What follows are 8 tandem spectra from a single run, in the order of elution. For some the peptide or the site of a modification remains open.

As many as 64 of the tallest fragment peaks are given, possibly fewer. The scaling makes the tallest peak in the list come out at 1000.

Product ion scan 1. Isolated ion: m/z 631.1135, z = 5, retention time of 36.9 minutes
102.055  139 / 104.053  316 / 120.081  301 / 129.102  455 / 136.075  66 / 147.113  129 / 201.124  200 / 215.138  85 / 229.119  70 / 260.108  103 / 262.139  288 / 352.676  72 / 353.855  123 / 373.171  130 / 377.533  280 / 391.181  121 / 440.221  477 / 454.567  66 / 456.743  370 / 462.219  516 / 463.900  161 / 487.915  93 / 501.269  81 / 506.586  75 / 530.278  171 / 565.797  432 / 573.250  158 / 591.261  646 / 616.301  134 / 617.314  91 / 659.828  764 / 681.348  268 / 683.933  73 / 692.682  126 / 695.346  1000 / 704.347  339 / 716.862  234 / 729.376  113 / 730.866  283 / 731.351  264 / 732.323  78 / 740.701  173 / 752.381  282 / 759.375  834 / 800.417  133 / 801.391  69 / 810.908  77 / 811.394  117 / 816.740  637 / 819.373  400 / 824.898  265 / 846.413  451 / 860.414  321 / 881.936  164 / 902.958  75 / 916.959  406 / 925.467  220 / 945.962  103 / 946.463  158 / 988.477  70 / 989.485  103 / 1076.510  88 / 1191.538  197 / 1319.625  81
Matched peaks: y1 +K at 147.113, y2 +D at 262.139, y3 +E at 391.181, y4 +A at 462.219, y5 +E at 591.261, y6 +L at 704.347, y6^2 at 352.676, y7 +D at 819.373, y9 +GL at 989.485, y10 +S at 1076.510, y11 +D at 1191.538, y12 +K at 1319.625, y13^2 +L at 716.862, y14^2 +A at 752.381, y16^2 +GM at 846.413, y17^2 +A at 881.936, y19^2 +GA at 945.962, b7^2 at 456.743, b8^2 +F at 530.278, b8^3 at 353.855, b9^2 +A at 565.797, b9^3 at 377.533, b11^2 +MG at 659.828, b11^3 at 440.221, b12^2 +A at 695.346, b12^3 at 463.900, b13^2 +A at 730.866, b14^2 +G at 759.375, b14^3 at 506.586, b15^2 +M at 824.898, b16^2 +A at 860.414, b17^2 +L at 916.959, b19^3 +KD at 692.682, b21^3 +SG at 740.701, b23^3 +LD at 816.740, y1-H2O at 129.102, y3-H2O at 373.171, y5-H2O at 573.250, b2-NH3^2 at 120.081, internal-LD-CO at 201.124, internal-LD at 229.119, internal-AMG at 260.108, immonium E at 102.055, immonium M at 104.053, y19^2 isotope at 946.463
Candidate: RVDRFTHFAMGAAGMALKDSGLDLEAEDK [very strong, 99%]
Chemical formula: C135H215N39O44S2
Calculated mass: 3150.5227 Da

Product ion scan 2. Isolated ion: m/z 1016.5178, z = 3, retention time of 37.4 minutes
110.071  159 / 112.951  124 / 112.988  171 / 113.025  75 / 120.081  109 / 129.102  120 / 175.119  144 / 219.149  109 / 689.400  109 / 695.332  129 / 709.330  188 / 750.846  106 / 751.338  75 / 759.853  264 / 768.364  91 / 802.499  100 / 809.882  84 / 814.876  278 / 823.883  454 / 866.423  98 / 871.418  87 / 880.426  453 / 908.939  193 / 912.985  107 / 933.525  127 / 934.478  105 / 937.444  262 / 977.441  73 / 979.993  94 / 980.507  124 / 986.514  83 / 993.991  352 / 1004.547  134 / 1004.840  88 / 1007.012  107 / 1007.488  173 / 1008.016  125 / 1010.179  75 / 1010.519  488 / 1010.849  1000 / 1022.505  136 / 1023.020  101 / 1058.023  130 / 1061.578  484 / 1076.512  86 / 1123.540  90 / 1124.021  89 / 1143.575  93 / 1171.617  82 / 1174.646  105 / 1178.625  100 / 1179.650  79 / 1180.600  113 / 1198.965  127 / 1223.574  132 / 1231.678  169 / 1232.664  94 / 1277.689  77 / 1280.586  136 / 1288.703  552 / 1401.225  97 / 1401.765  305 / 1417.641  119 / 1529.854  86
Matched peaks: y1 +R at 175.119, y6 at 689.400, y8 +ML at 933.525, y9 +A at 1004.547, y10 +G at 1061.578, y11 +L at 1174.646, y12 +G at 1231.678, y13 +G at 1288.703, y14 +L at 1401.765, y15 +Q at 1529.854, y18^2 +GHT at 912.985, y19^2 +F at 986.514, y22^2 +RDV at 1171.617, y27^2 at 1401.225, y27^3 at 934.478, b9 at 977.441, b10 +V at 1076.512, b11 +F at 1223.574, b12 +G at 1280.586, b13 +H at 1417.641, b13^2 at 709.330, b14^2 +T at 759.853, b15^2 +Q at 823.883, b16^2 +L at 880.426, b17^2 +G at 908.939, b18^2 +G at 937.444, b19^2 +L at 993.991, b20^2 +G at 1022.505, b21^2 +A at 1058.023, b22^2 +M at 1123.540, b14-H2O^2 at 750.846, b14-NH3^2 at 751.338, b15-H2O^2 at 814.876, b16-H2O^2 at 871.418, a2 at 219.149, parent-H2O^3 at 1010.519, parent-NH3^3 at 1010.849, immonium H at 110.071, immonium F at 120.081
Candidate: FVAESGDRDVFGHTQLGGLGAMLAESVKR [very strong, 99%]
Chemical formula: C132H211N39O42S
Calculated mass: 3046.5295 Da

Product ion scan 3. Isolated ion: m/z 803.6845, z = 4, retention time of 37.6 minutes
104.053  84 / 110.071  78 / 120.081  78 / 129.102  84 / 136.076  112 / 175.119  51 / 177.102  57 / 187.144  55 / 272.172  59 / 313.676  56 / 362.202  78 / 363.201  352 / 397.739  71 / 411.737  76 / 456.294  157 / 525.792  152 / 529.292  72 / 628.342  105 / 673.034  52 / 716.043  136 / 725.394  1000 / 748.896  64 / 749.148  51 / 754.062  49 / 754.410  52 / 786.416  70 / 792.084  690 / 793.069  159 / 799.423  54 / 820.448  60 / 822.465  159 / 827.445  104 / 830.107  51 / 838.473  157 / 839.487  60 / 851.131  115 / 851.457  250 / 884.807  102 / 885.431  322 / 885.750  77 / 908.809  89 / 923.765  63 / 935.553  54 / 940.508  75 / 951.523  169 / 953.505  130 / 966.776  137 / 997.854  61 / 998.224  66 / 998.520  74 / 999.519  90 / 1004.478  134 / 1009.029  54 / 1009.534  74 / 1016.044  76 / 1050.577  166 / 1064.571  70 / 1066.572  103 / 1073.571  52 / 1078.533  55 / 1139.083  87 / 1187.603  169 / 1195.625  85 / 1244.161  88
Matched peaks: y1 +R at 175.119, y2 +P at 272.172, y4 +LA at 456.294, y6 +GD at 628.342, y7 +P at 725.394, y7^2 at 363.201, y8 +I at 838.473, y9 +D at 953.505, y11 +EL at 1195.625, y18^2 at 951.523, y19^2 +E at 1016.044, y21^2 +DM at 1139.083, b4 at 529.292, b5^2 +P at 313.676, b6^2 +P at 362.202, b7 +V at 822.465, b7^2 at 411.737, b8 +L at 935.553, b9 +D at 1050.577, b9^2 at 525.792, b17^2 at 940.508, b18^3 +H at 673.034, b19^2 +E at 1073.571, b19^3 at 716.043, b21^3 +LD at 792.084, b22^2 +I at 1244.161, parent-NH3^4 at 799.423, immonium M at 104.053, immonium H at 110.071
Candidate: MLRQPPVLDMEGGIKLTHELDIPGDLAPR [very strong, 99%]
Chemical formula: C141H235N39O42S2
Calculated mass: 3210.6893 Da

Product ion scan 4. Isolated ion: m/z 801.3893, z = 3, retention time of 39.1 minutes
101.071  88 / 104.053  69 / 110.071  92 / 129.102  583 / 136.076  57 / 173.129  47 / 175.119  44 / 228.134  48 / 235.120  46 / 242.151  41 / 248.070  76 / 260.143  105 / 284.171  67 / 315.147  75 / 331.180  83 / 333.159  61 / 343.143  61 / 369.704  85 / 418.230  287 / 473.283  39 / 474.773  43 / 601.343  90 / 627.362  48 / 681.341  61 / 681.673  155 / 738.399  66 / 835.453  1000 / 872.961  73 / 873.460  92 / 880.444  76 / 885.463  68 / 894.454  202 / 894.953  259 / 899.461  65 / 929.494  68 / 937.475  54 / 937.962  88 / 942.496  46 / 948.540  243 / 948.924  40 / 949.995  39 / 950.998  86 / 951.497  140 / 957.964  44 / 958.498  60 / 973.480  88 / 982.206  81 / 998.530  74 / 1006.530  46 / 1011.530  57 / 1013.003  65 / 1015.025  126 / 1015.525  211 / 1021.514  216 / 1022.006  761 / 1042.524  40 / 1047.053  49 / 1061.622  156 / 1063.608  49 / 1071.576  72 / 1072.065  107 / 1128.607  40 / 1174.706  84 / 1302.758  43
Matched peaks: y2 +HK at 284.171, y5 +PVF at 627.362, y16^2 at 937.475, y18^2 +PA at 1021.514, b3 +GCS at 248.070, y1-H2O at 129.102, y8-NH3 at 899.461, y18-NH3^2 at 1013.003, b4-H2O at 343.143, immonium M at 104.053, immonium H at 110.071
Candidate: GCSIPADLESELRDTGMPVFHK [weak, 60%]; alternatively something else [weak, 40%]

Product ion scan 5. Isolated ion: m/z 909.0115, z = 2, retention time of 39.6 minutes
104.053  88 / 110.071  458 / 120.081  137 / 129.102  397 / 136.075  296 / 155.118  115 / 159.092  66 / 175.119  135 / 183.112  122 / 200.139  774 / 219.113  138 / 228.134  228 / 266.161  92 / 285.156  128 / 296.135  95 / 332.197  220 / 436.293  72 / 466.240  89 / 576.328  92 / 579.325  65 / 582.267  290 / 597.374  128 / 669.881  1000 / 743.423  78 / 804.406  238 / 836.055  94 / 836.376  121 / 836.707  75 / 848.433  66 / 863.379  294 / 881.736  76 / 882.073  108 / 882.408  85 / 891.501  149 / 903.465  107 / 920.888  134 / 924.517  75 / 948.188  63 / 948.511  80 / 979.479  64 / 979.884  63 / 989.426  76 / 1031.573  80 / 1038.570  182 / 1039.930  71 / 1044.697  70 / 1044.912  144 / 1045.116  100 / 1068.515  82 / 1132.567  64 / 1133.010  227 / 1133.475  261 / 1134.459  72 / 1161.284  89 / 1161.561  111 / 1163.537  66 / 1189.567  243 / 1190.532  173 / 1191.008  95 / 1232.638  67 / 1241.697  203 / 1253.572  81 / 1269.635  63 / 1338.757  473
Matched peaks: y1 +R at 175.119, y8 at 804.406, y9 +V at 903.465, y10 +K at 1031.573, y12 +PL at 1241.697, y13 +P at 1338.757, y13^2 at 669.881, y14^2 +F at 743.423, b2 +FA at 219.113, b3 +L at 332.197, b5 +FP at 576.328, internal-PPLK at 436.293, immonium M at 104.053, immonium F at 120.081
Candidate: FALFPPLKVPAGMSVSR [very strong, 99%]
Chemical formula: C86H137N21O20S
Calculated mass: 1816.0069 Da

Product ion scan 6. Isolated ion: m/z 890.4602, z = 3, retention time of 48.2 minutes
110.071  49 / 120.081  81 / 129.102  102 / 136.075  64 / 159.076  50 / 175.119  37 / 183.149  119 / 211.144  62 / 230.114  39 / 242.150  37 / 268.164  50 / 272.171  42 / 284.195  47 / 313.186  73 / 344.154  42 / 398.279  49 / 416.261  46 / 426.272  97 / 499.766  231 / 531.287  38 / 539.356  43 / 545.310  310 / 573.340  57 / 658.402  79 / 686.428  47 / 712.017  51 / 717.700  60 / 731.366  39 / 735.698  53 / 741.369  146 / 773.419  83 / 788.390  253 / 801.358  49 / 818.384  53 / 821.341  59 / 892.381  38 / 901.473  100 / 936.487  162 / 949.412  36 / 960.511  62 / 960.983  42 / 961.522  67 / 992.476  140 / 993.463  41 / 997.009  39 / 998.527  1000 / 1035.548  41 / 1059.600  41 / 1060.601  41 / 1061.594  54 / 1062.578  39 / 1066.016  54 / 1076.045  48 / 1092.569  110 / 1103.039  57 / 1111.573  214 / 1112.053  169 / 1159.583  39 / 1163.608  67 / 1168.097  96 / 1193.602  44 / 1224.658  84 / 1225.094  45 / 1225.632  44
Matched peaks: y5 at 545.310, y6 +I at 658.402, y7 +D at 773.419, y8 +Y at 936.487, y9 +V at 1035.548, y10 +G at 1092.569, y11 +A at 1163.608, y18^2 at 992.476, y19^2 +F at 1066.016, y22^2 +AAL at 1193.602, b3 +LGI at 284.195, b5 +AA at 426.272, b6 +L at 539.356, b7 +F at 686.428, b21^2 at 1111.573, y1-H2O at 129.102, b21-NH3^2 at 1103.039, a5 at 398.279, internal-GIA at 242.150, internal-IPG at 268.164, internal-GIAA at 313.186, immonium F at 120.081, immonium Y at 136.075
Candidate: LGIAALFPKEMGM(+15.99)MAGVYDIPGIMK [very weak, 35%]; alternatively LGIAALFPKEMGMM(+15.99)AGVYDIPGIMK [very weak, 35%]; alternatively LGIAALFPKEM(+15.99)GMMAGVYDIPGIMK [very weak, 25%]
Same sequence; the site is what is uncertain.
Further peaks fit a co-eluting peptide: TGANFNNVLDDIHNKLGANAAAILIPIGAEDQLR (4+), giving b2 at 159.076, y1 at 175.119, b3 at 230.114, y3 at 416.261, y4 at 531.287, y6 at 731.366, y7 at 788.390, b8 at 818.384, y8 at 901.473, y9 at 998.527

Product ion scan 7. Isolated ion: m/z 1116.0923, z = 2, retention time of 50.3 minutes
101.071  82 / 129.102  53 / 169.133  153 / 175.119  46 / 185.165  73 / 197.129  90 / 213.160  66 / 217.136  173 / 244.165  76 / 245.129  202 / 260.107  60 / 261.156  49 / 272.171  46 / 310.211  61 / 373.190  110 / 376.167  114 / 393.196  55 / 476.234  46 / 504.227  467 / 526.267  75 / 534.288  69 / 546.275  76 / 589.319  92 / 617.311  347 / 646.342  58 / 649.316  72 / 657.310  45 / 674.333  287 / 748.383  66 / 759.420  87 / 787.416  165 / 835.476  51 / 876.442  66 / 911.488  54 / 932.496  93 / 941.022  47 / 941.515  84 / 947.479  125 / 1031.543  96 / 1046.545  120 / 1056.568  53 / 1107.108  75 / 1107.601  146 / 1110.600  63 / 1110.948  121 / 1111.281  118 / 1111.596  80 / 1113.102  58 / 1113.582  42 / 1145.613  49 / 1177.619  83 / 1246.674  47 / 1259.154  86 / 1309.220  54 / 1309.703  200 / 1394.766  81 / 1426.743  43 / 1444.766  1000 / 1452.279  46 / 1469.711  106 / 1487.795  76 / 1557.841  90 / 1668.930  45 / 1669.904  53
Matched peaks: y3 +GGK at 261.156, y6 +SSV at 534.288, y7 +D at 649.316, y8 +V at 748.383, y9 +Q at 876.442, y10 +A at 947.479, y11 +V at 1046.545, y12 +V at 1145.613, y13 +T at 1246.674, y15 +PT at 1444.766, y16 +I at 1557.841, b5 at 546.275, b6 +Q at 674.333, b7 +I at 787.416, y1-H2O at 129.102, y15-H2O at 1426.743, b6-NH3 at 657.310, a6 at 646.342, a7 at 759.420, internal-MQI at 373.190, internal-PFM at 376.167, internal-PFMQ at 504.227, internal-PFMQI at 617.311, immonium Q at 101.071
Candidate: GIPFMQIPTTVVAQVDSSVGGK [very strong, 99%]
Chemical formula: C99H163N25O31S
Calculated mass: 2230.1668 Da

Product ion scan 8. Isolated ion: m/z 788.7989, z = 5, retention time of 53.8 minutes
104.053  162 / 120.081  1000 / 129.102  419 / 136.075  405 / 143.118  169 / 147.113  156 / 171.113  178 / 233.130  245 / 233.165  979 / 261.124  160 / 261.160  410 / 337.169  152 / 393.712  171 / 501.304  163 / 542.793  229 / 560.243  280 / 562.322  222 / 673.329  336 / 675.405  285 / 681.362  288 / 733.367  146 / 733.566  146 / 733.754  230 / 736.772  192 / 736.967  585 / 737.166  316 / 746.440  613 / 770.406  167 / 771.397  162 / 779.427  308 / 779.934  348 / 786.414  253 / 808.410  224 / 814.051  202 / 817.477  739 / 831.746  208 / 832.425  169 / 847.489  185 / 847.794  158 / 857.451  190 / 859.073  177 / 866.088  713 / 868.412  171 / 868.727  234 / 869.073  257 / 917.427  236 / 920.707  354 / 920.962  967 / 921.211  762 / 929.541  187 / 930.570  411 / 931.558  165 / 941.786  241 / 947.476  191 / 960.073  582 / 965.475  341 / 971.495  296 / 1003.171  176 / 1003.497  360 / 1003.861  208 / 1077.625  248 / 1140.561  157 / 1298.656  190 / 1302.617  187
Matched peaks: y1 +K at 147.113, y5 at 562.322, y6 +L at 675.405, y7 +A at 746.440, y8 +A at 817.477, y9 +L at 930.570, y10 +F at 1077.625, y23^3 at 831.746, y24^3 +C at 866.088, y26^3 +NL at 941.786, y27^3 +A at 965.475, y28^3 +L at 1003.171, y32^3 at 1140.561, y34^5 +PY at 736.772, b2 +LF at 261.160, y1-H2O at 129.102, a2 at 233.165, internal-PYANN at 560.243, internal-PYANNL at 673.329, immonium F at 120.081, immonium Y at 136.075, y34^5 isotope at 736.967, y34^5 2nd isotope at 737.166, y28^3 isotope at 1003.497
Candidate: LFPYANNLLANLCAGSKEHEQEAEGYFLAALESAKK [strong, 90%]
Chemical formula: C177H271N45O55S
Calculated mass: 3938.9513 Da

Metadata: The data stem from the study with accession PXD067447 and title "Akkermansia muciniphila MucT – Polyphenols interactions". The material is from Akkermansia muciniphila ATCC BAA-835. Sample conditions: strain: MucT (ATCC BAA-835); material: cells; medium: basal medium; treatment: vehicle control; time: 21 h. The protease here was trypsin. The spectra come from Orbitrap Exploris 480, and fragmentation was by HCD.